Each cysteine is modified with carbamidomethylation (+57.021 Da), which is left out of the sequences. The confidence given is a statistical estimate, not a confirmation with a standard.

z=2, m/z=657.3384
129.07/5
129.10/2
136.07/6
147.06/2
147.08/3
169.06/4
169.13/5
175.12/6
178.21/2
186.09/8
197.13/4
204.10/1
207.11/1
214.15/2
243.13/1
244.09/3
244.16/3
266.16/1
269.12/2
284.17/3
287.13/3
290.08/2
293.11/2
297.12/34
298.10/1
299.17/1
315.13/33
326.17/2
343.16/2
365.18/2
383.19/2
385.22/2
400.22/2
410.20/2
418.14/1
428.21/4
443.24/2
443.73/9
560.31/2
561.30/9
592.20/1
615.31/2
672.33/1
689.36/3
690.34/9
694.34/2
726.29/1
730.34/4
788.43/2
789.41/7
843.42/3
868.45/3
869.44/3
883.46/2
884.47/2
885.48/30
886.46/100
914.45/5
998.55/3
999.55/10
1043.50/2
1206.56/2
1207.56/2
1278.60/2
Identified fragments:
  169.06 b2-H2O
  169.13 int(PV-CO)
  175.12 y1
  186.09 int(GQ)
  197.13 int(PV)
  287.13 a3
  297.12 b3-H2O
  298.10 b3-NH3
  299.17 int(GQL)
  315.13 b3
  326.17 int(PVE)
  383.19 int(PVEG)
  385.22 y3-H2O
  400.22 a4
  410.20 b4-H2O
  428.21 b4
  443.73 y8 2+
  561.30 y5
  672.33 y6-H2O
  690.34 y6
  789.41 y7
  868.45 y8-H2O
  869.44 y8-NH3
  886.46 y8
  999.55 y9
Top candidate: EGQLPVEGTIN(+0.98)R, strong
Modified residues: deamidation on N11; Molecular formula: C55H92N16O21; Calculated mass: 1312.6623 Da; Intensity explained: 69%; Backbone bonds with an ion: 6 of 11; Organism: Flavobacterium johnsoniae; Residues whose order the peaks leave open: E1-Q3, G8-N11

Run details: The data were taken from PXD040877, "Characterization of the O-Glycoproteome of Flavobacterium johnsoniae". Source organism: Flavobacterium johnsoniae UW101. Recorded for this sample: strain: UW101; extract: SDS-PAGE gel bands, trypsin digest. The protein sample was treated with trypsin for digestion. What were the spectra measured on? Orbitrap Fusion Lumos.